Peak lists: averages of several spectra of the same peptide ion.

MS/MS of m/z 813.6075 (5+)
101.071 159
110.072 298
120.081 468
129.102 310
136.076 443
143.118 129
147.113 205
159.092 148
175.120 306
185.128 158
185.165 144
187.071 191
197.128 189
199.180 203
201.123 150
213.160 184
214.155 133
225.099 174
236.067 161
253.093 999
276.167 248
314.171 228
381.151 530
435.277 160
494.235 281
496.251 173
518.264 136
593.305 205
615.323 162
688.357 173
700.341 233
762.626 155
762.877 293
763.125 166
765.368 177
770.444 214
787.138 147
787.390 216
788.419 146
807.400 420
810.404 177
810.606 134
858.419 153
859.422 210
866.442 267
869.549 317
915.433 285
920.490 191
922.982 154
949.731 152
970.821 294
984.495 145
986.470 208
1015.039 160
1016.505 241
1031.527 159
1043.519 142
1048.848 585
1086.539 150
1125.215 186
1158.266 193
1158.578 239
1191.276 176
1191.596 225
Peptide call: DHQIVVDIPHGEAWLRDDEERPMILIAGGTGFSYAR
Estimated confidence: very likely, 90%
PTMs: none | Chemical formula: C180H275N51O55S | Calculated mass: 4063.0010 Da | Matched intensity: 54% | Protein: NAD(P)H-flavin reductase (fre, P0AEN1) | Taxon: Escherichia coli | Order taken from the database: D1-H2, V6-D7, G11-D18, E19-I26, G29-T30, G31-F32, S33-A35
Fragment matches:
101.071  Q immonium
110.072  H immonium
120.081  F immonium
136.076  Y immonium
159.092  W immonium
175.120  y1
185.128  IA internal
185.165  IV-CO internal
187.071  GE internal
213.160  IV internal
225.099  a2
253.093  b2
314.171  VVD internal
381.151  b3
494.235  b4
496.251  y4
593.305  b5
700.341  y6
807.400  b7
858.419  y8
915.433  y9
920.490  b8
970.821  y26 3+
984.495  y18 2+
986.470  y10
1016.505  y27 3+
1048.848  y28 3+
1086.539  y29 3+

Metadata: The sample was obtained from Escherichia coli. Frag. method: HCD.